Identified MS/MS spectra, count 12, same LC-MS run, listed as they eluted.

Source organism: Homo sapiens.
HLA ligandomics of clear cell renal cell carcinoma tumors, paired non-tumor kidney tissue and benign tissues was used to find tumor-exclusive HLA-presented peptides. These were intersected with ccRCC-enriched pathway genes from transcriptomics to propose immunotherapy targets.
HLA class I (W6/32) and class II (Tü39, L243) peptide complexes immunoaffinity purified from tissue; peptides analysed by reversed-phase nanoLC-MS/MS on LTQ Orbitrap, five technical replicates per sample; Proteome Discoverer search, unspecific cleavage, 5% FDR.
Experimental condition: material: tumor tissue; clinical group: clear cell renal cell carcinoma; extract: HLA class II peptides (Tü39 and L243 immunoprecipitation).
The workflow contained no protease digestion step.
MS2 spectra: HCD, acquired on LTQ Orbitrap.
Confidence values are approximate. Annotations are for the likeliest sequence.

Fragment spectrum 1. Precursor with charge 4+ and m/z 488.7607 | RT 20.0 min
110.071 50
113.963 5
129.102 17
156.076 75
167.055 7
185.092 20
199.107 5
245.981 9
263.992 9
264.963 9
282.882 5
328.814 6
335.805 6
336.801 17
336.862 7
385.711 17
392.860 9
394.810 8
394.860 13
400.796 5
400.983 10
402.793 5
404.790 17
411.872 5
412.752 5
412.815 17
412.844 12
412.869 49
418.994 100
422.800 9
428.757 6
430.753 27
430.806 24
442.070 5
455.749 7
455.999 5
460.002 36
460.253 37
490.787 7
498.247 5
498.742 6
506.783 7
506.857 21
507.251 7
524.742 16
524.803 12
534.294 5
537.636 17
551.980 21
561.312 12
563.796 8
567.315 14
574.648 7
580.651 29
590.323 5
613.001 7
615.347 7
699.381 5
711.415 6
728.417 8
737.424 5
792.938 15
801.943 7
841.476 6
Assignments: 156.076 = y1 +H, 699.381 = y5, 385.711 = y6^2 +A, 507.251 = y8^2 +QD, 563.796 = y9^2 +I, 537.636 = y13^3, 580.651 = y14^3 +E, 613.001 = y15^3 +P, 460.002 = y15^4, 534.294 = b9^2, 498.247 = y8-H2O^2, 498.742 = y8-NH3^2, 185.092 = a2, 711.415 = int PETRVK, 110.071 = imm. H, 460.253 = y15^4 13C
Sequence: DPETRVKIQDAHRLHH (firm, 99%)
Precursor mass error: +0.0 ppm | Matched intensity: 35%

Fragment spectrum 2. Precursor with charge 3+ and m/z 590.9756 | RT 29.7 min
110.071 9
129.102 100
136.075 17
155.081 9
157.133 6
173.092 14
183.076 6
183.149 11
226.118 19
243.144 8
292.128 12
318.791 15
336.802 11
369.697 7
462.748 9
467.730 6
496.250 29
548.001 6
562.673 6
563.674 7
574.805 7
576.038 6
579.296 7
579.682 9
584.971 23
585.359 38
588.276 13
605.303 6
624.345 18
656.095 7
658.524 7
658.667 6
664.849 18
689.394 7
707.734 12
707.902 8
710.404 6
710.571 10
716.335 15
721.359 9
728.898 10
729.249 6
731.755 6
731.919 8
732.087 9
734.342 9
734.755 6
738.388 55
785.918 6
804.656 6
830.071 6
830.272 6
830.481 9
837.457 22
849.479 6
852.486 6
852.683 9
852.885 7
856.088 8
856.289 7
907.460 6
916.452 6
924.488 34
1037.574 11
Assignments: 496.250 = y4, 624.345 = y5 +K, 738.388 = y6 +N, 369.697 = y6^2, 837.457 = y7 +V, 924.488 = y8 +S, 462.748 = y8^2, 1037.574 = y9 +I, 664.849 = y11^2 +YQ, 728.898 = y12^2 +K, 785.918 = y13^2 +N, 734.342 = b6, 467.730 = b8^2 +IS, 721.359 = y6-NH3, 907.460 = y8-NH3, 574.805 = y10-NH3^2, 183.076 = b2-H2O, 588.276 = b5-H2O, 716.335 = b6-H2O, 916.452 = b8-H2O, 173.092 = a2, 584.971 = prec-H2O^3, 243.144 = int NK, 292.128 = int YQ, 136.075 = imm. Y
Sequence: EANKYQISVNKYRGT (firm, 99%)
Precursor mass error: -0.6 ppm | Matched intensity: 46%

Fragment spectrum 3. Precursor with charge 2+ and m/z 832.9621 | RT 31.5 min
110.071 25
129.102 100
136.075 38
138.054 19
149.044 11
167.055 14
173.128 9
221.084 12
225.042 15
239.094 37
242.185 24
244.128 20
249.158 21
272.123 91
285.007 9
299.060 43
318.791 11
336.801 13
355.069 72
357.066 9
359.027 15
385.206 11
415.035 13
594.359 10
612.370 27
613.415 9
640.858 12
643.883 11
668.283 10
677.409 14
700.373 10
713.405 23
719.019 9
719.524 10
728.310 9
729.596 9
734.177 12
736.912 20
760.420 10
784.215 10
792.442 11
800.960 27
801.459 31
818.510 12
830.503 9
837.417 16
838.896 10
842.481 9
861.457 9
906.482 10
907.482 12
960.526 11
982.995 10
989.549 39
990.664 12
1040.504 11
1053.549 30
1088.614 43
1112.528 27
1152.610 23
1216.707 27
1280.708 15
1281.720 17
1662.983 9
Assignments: 677.409 = y5, 792.442 = y6 +D, 906.482 = y7 +N, 1053.549 = y8 +F, 1152.610 = y9 +V, 1280.708 = y10 +K, 640.858 = y10^2, 272.123 = b3 +DGV, 385.206 = b4 +I, 612.370 = b6 +KV, 129.102 = y1-H2O, 613.415 = y5-CH4SO, 842.481 = y7-CH4SO, 989.549 = y8-CH4SO, 1088.614 = y9-CH4SO, 1216.707 = y10-CH4SO, 594.359 = b6-H2O, 244.128 = a3, 800.960 = prec-CH4SO^2, 801.459 = prec-CH4SO^2 13C, 1281.720 = y10 13C
Sequence: DGVIKVFNDM(+15.99)KVRK (firm, 99%)
Precursor mass error: +1.0 ppm | Matched intensity: 45%

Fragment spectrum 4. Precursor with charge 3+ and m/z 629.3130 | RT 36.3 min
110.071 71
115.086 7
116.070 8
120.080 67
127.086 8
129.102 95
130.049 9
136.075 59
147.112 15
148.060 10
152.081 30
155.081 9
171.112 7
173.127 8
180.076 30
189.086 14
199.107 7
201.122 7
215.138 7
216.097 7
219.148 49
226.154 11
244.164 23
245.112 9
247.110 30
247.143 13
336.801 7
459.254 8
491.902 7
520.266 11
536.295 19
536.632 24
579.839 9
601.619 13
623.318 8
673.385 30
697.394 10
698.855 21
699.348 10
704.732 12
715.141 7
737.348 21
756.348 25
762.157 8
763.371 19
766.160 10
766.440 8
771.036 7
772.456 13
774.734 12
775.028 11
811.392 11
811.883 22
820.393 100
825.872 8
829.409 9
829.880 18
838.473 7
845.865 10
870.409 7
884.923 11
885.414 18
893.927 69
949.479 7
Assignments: 147.112 = y1 +K, 949.479 = y8, 698.855 = y11^2 +YQR, 763.371 = y12^2 +E, 820.393 = y13^2 +N, 893.927 = y14^2 +F, 247.143 = b2 +VF, 870.409 = b14^2, 129.102 = y1-H2O, 811.392 = y13-H2O^2, 811.883 = y13-NH3^2, 884.923 = y14-H2O^2, 885.414 = y14-NH3^2, 219.148 = a2, 120.080 = imm. F, 136.075 = imm. Y
Sequence: VFNEYQRMTGRDIEK (good, 90%)
Precursor mass error: +1.0 ppm | Matched intensity: 47%

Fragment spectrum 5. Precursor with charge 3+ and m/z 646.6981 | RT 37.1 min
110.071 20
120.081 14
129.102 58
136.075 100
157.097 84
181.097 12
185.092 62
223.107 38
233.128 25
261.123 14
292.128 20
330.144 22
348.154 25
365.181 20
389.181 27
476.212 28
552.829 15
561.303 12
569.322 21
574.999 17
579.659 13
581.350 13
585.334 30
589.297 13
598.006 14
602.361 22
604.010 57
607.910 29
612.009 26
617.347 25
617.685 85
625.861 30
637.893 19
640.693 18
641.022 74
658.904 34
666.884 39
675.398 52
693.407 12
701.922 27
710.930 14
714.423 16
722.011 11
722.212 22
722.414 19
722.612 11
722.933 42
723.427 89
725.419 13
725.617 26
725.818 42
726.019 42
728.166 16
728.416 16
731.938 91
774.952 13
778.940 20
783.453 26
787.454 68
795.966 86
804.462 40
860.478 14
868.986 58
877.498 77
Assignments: 569.322 = y9^2, 625.861 = y10^2 +L, 675.398 = y11^2 +V, 731.938 = y12^2 +L, 795.966 = y13^2 +Q, 877.498 = y14^2 +Y, 585.334 = y14^3, 617.685 = y15^3 +P, 185.092 = b2 +SP, 348.154 = b3 +Y, 476.212 = b4 +Q, 589.297 = b5 +L, 617.347 = y10-NH3^2, 666.884 = y11-NH3^2, 722.933 = y12-H2O^2, 723.427 = y12-NH3^2, 787.454 = y13-NH3^2, 868.986 = y14-NH3^2, 330.144 = b3-H2O, 157.097 = a2, 561.303 = a5, 640.693 = prec-H2O^3, 641.022 = prec-NH3^3, 233.128 = int PY-CO, 261.123 = int PY, 292.128 = int YQ, 389.181 = int PYQ, 110.071 = imm. H, 136.075 = imm. Y
Sequence: SPYQLVLQHSRLRGRQ (good, 90%)
Precursor mass error: +0.9 ppm | Matched intensity: 63%

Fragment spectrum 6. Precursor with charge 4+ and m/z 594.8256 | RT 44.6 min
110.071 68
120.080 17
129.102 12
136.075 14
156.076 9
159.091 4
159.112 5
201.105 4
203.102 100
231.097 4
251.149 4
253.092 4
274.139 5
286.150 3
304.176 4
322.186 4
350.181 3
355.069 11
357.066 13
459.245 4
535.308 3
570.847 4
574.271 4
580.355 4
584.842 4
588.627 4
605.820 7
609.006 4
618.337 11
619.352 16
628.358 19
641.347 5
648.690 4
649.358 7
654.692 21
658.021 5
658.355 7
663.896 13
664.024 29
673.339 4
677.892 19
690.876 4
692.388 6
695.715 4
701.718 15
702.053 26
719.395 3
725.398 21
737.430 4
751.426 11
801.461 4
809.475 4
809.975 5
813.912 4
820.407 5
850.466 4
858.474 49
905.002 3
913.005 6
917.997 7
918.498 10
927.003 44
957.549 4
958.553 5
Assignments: 203.102 = y2 +PS, 274.139 = y3 +A, 286.150 = b2 +RE, 535.308 = b9^2, 584.842 = b10^2 +V, 628.358 = b11^2 +S, 677.892 = b12^2 +V, 751.426 = b13^2 +F, 858.474 = b15^2 +VD, 927.003 = b16^2 +H, 618.337 = b16^3, 664.024 = b17^3 +H, 701.718 = b18^3 +L, 725.398 = b19^3 +A, 619.352 = b11-H2O^2, 917.997 = b16-H2O^2, 918.498 = b16-NH3^2, 251.149 = int HL, 253.092 = int DH, 322.186 = int HLA, 459.245 = int HHLA, 110.071 = imm. H, 120.080 = imm. F, 702.053 = b18^3 13C
Sequence: REPKRTLTSVSVFVDHHLAPS (firm, 99%)
Precursor mass error: +1.0 ppm | Matched intensity: 67%

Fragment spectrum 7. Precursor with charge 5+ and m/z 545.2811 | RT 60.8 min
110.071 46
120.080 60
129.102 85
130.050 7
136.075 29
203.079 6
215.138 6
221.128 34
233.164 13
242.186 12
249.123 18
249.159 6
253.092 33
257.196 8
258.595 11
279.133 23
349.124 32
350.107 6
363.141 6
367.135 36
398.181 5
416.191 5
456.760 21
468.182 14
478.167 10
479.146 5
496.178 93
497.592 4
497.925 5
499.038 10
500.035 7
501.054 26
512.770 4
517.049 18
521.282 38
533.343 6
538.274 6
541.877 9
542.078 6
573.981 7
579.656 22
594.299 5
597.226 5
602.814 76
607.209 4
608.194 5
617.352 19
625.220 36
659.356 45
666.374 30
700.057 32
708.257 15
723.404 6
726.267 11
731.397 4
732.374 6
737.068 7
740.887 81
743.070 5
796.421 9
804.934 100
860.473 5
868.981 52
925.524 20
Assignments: 279.133 = y2 +PY, 416.191 = y3 +H, 456.760 = y7^2, 521.282 = y8^2 +E, 602.814 = y9^2 +Y, 659.356 = y10^2 +L, 740.887 = y11^2 +Y, 804.934 = y12^2 +K, 868.981 = y13^2 +K, 579.656 = y13^3, 925.524 = y14^2 +L, 617.352 = y14^3, 666.374 = y15^3 +F, 700.057 = y16^3 +T, 743.070 = y17^3 +E, 253.092 = b2 +HD, 367.135 = b3 +N, 496.178 = b4 +E, 625.220 = b5 +E, 726.267 = b6 +T, 398.181 = y3-H2O, 512.770 = y8-NH3^2, 594.299 = y9-NH3^2, 732.374 = y11-NH3^2, 796.421 = y12-NH3^2, 860.473 = y13-NH3^2, 349.124 = b3-H2O, 350.107 = b3-NH3, 478.167 = b4-H2O, 479.146 = b4-NH3, 607.209 = b5-H2O, 608.194 = b5-NH3, 708.257 = b6-H2O, 468.182 = a4, 597.226 = a5, 541.877 = prec-NH3^5, 221.128 = int TF-CO, 242.186 = int LK, 249.123 = int TF, 257.196 = int KK, 533.343 = int LKKY, 110.071 = imm. H, 120.080 = imm. F, 136.075 = imm. Y, 542.078 = prec-NH3^5 13C
Sequence: HDNEETFLKKYLYEIARRHPY (firm, 99%)
Precursor mass error: +1.0 ppm | Matched intensity: 83%

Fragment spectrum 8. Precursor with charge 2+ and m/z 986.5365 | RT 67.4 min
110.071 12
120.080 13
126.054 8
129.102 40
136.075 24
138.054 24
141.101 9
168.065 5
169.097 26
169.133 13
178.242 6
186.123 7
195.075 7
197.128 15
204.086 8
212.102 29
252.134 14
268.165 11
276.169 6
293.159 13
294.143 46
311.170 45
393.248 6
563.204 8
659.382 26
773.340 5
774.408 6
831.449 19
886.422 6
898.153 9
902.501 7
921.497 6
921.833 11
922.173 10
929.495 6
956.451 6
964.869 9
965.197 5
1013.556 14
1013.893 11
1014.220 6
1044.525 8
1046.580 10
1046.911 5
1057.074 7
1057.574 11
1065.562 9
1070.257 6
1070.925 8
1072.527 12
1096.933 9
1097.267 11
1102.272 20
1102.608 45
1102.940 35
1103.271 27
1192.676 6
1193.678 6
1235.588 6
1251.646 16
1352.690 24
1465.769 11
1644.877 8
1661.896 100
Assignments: 659.382 = y6, 774.408 = y7 +D, 902.501 = y8 +K, 1065.562 = y9 +Y, 1251.646 = y10 +W, 1352.690 = y11 +T, 1465.769 = y12 +I, 1661.896 = y14 +PV, 831.449 = y14^2, 212.102 = b2 +NP, 311.170 = b3 +V, 1644.877 = y14-NH3, 195.075 = b2-NH3, 293.159 = b3-H2O, 294.143 = b3-NH3, 169.133 = int PV-CO, 197.128 = int PV, 393.248 = int PVPV, 136.075 = imm. Y
Sequence: NPVPVITWYKDNRLLSG (firm, 99%)
Precursor mass error: +0.3 ppm | Matched intensity: 44%

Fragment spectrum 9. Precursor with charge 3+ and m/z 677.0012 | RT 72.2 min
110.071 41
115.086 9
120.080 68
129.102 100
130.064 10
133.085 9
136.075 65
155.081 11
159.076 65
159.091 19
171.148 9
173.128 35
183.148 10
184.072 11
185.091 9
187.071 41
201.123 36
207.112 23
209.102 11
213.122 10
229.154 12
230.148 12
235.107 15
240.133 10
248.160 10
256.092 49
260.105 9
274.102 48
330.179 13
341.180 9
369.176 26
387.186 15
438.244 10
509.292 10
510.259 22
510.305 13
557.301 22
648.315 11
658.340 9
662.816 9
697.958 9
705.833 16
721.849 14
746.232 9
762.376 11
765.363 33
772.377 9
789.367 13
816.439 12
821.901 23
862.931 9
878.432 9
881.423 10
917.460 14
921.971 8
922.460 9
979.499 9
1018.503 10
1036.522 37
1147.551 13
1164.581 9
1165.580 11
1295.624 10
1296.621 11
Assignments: 248.160 = y2 +KT, 557.301 = y5 +HAT, 816.439 = y7 +MK, 979.499 = y8 +Y, 1036.522 = y9 +G, 1164.581 = y10 +Q, 1295.624 = y11 +M, 648.315 = y11^2, 721.849 = y12^2 +F, 765.363 = y13^2 +S, 821.901 = y14^2 +L, 921.971 = y16^2 +SL, 187.071 = b2 +DA, 274.102 = b3 +S, 387.186 = b4 +L, 230.148 = y2-H2O, 1018.503 = y9-H2O, 1147.551 = y10-NH3, 256.092 = b3-H2O, 369.176 = b4-H2O, 159.076 = a2, 173.128 = int SL-CO, 201.123 = int SL, 207.112 = int SF-CO, 209.102 = int HA, 235.107 = int SF, 260.105 = int MQ, 438.244 = int KHAT, 110.071 = imm. H, 120.080 = imm. F, 136.075 = imm. Y, 1165.580 = y10 13C, 1296.621 = y11 13C
Sequence: DASLLSFMQGYMKHATKT (firm, 99%)
Precursor mass error: +0.4 ppm | Matched intensity: 65%

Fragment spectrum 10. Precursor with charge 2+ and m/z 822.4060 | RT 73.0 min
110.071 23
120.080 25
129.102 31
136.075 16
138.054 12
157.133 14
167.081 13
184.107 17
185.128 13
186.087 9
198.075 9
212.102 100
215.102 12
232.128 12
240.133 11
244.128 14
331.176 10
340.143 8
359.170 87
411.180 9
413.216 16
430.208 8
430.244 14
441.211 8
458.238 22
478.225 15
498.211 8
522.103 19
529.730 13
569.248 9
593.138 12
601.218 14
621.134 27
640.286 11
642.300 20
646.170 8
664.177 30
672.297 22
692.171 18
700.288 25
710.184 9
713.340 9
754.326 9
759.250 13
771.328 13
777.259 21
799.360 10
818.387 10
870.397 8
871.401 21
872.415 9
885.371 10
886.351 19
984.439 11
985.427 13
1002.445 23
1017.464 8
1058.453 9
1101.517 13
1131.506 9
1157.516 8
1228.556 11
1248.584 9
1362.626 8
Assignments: 232.128 = y2 +NV, 642.300 = y6, 713.340 = y7 +A, 871.401 = y9 +SA, 1002.445 = y10 +M, 1101.517 = y11 +V, 1248.584 = y12 +F, 1362.626 = y13 +N, 185.128 = b2 +IA, 215.102 = y2-NH3, 984.439 = y10-H2O, 985.427 = y10-NH3, 157.133 = a2, 340.143 = int HCV, 359.170 = int PNF, 411.180 = int AHCV, 430.208 = int APNF, 458.238 = int PNFV, 110.071 = imm. H, 120.080 = imm. F
Sequence: IAPNFVMSAAHCVANV (firm, 99%)
Precursor mass error: +0.9 ppm | Matched intensity: 34%

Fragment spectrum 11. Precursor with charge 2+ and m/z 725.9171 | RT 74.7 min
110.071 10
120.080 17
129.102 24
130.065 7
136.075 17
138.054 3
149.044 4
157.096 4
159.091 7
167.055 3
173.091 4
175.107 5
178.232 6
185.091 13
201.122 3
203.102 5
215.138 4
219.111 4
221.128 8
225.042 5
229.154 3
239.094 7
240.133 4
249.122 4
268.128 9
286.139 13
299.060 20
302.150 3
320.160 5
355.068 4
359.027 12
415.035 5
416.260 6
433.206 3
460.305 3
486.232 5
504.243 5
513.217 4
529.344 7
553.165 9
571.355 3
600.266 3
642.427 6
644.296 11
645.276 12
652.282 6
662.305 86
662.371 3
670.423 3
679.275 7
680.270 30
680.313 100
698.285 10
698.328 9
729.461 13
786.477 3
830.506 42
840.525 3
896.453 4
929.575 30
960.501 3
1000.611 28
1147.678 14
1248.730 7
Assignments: 416.260 = y4, 529.344 = y5 +L, 642.427 = y6 +I, 729.461 = y7 +S, 830.506 = y8 +T, 929.575 = y9 +V, 1000.611 = y10 +A, 1147.678 = y11 +F, 1248.730 = y12 +T, 203.102 = b2 +TT, 185.091 = b2-H2O, 286.139 = b3-H2O, 433.206 = b4-H2O, 504.243 = b5-H2O, 175.107 = a2, 302.150 = int TFA-H2O, 320.160 = int TFA, 120.080 = imm. F
Sequence: TTTFAVTSILRVAA (firm, 99%)
Precursor mass error: +0.4 ppm | Matched intensity: 31%

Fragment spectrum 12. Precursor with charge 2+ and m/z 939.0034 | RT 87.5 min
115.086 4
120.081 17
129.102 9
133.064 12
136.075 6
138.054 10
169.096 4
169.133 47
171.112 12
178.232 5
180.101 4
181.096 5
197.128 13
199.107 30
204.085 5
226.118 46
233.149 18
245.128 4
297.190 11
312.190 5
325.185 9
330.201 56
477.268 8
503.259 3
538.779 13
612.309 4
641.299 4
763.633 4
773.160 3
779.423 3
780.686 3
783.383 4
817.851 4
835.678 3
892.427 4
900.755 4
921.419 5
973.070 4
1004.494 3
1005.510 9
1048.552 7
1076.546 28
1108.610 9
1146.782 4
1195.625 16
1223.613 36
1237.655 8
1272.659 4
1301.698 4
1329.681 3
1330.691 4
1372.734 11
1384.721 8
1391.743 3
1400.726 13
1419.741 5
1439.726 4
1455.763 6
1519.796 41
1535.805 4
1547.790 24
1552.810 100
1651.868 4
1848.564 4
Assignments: 233.149 = y2 +TL, 330.201 = y3 +P, 477.268 = y4 +F, 1108.610 = y10, 1237.655 = y11 +E, 1384.721 = y12 +F, 1455.763 = y13 +A, 1552.810 = y14 +P, 1651.868 = y15 +V, 226.118 = b3 +GAP, 325.185 = b4 +V, 1329.681 = b13, 1400.726 = b14 +A, 1547.790 = b15 +F, 312.190 = y3-H2O, 297.190 = a4, 1301.698 = a13, 1372.734 = a14, 1519.796 = a15, 169.096 = int AP, 169.133 = int PV-CO, 171.112 = int PT-CO, 181.096 = int PT-H2O, 197.128 = int PV, 199.107 = int PT, 245.128 = int FP, 120.081 = imm. F, 1330.691 = b13 13C
Sequence: GAPVPAFEGRSFLAFPTL (firm, 99%)
Precursor mass error: +2.1 ppm | Matched intensity: 68%